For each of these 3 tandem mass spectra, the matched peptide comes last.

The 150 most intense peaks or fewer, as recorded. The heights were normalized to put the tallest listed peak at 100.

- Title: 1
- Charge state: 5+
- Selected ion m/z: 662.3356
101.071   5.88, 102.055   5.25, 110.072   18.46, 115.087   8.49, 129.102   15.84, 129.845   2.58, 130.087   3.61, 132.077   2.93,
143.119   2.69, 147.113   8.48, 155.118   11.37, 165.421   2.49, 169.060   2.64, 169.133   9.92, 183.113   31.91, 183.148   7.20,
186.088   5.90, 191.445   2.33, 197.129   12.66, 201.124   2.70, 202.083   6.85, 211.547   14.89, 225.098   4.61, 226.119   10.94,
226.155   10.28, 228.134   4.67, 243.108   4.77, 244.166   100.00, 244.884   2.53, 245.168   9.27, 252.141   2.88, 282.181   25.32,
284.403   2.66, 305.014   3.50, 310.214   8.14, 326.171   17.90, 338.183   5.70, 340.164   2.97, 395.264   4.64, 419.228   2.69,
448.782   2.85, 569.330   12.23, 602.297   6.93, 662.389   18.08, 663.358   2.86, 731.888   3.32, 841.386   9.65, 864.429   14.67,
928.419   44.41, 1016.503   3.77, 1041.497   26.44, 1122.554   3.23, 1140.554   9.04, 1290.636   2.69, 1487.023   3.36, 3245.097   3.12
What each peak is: 101.071 immonium Q, 102.055 immonium E, 110.072 immonium H, 129.102 y1-H2O, 130.087 y1-NH3, 147.113 y1, 225.098 b2, 226.155 y2-H2O, 228.134 internal GGI, 243.108 internal QGG, 244.166 y2, 245.168 y2 isotope, 282.181 internal API, 326.171 internal PLD, 569.330 y5, 602.297 b12^2+, 731.888 y13^2+, 864.429 b8, 1016.503 y9
Top candidate: HSKPTQANPQGGISNQEAPIHVSNVM(ox)PLDPK
How sure: probable
PTMs: oxidation on M26

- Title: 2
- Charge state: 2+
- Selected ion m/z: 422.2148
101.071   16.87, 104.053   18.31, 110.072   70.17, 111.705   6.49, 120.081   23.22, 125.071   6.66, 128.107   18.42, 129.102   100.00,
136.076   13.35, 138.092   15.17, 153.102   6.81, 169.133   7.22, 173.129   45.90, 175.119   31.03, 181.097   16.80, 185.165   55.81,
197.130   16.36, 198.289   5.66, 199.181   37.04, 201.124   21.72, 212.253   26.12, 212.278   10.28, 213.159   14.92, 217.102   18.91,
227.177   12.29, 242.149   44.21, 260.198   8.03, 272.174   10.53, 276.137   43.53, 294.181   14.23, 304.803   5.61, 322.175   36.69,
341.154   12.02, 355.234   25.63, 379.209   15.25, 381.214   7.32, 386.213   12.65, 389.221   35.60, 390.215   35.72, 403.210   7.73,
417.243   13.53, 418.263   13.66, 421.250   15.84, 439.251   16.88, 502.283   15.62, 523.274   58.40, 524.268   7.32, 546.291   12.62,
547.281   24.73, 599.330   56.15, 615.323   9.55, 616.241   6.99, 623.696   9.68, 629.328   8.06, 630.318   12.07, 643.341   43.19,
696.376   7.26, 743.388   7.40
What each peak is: 104.053 immonium M, 175.119 y1, 181.097 b2-CH4SO, 217.102 a2, 272.174 y2, 390.215 parent-CH4SO^2+, 403.210 y3, 502.283 y4, 599.330 y5, 696.376 y6
Top candidate: M(ox)PPVMPR
How sure: probable
PTMs: oxidation on M1

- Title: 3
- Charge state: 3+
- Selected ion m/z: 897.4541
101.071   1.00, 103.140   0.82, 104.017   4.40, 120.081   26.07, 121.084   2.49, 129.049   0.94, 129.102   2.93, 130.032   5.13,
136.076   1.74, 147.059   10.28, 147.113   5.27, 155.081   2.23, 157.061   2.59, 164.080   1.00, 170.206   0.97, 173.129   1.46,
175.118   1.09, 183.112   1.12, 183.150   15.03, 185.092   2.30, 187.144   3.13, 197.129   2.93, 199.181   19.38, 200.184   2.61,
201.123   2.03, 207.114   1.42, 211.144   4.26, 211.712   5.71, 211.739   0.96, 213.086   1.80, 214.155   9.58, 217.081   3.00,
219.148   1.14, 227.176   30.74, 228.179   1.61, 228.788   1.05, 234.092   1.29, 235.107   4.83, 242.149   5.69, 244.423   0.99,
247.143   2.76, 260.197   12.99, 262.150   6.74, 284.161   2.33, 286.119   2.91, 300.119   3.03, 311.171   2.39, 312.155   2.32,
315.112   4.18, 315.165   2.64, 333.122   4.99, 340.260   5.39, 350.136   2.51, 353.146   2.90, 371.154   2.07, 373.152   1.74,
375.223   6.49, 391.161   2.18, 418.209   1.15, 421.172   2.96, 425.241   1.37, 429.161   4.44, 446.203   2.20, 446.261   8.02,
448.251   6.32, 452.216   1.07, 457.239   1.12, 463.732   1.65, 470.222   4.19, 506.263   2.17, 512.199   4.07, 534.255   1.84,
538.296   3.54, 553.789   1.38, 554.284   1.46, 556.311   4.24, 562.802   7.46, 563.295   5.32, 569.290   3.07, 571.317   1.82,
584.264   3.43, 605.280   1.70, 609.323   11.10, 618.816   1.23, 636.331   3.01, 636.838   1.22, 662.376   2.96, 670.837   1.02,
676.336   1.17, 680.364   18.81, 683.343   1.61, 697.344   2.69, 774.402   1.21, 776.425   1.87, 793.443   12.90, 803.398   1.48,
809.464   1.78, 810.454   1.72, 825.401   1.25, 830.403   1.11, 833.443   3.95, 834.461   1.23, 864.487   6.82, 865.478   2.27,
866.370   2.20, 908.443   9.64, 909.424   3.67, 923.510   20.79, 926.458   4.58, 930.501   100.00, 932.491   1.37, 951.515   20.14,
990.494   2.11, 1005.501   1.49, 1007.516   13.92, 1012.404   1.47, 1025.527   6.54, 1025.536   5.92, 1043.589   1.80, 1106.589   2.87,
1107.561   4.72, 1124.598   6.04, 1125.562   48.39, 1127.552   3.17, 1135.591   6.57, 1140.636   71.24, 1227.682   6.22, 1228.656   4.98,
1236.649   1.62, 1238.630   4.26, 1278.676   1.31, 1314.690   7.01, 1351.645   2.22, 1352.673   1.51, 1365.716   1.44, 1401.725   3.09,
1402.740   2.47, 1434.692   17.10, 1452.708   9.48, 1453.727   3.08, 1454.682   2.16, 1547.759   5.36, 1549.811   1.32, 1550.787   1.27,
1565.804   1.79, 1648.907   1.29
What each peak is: 101.071 immonium Q, 120.081 immonium F, 121.084 immonium F isotope, 129.102 y1-H2O, 136.076 immonium Y, 147.113 y1, 185.092 internal PD-CO, 199.181 a2, 200.184 a2 isotope, 207.114 internal AY-CO, 213.086 internal PD, 217.081 internal DT, 227.176 b2, 228.179 b2 isotope, 235.107 internal AY, 260.197 y2, 315.112 internal C[+71.0371]SA-H2O, 333.122 internal C[+71.0371]SA, 340.260 b3, 350.136 internal YAD, 375.223 y3, 421.172 internal AYAD, 429.161 internal PDTD, 446.261 y4, 554.284 y10-H2O^2+, 609.323 y5, 618.816 b11^2+, 676.336 b12^2+, 680.364 y6, 774.402 b14-H2O^2+, 776.425 y7-NH3, 793.443 y7, 809.464 b7, 864.487 y8, 923.510 b8, 951.515 y9, 1107.561 y10-H2O, 1125.562 y10, 1135.591 b10, 1236.649 b11, 1238.630 y11, 1351.645 b12, 1434.692 b13-H2O, 1452.708 b13, 1565.804 b14
Top candidate: ILIFGHQNPDTDTIC[+71.0371]SAIAYADLK
How sure: probable

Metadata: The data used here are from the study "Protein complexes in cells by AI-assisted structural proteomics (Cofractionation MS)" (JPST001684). Organism of origin: Bacillus subtilis subsp. subtilis str. 168. Proteins were proteolysed with trypsin. Analysis was carried out on Q Exactive.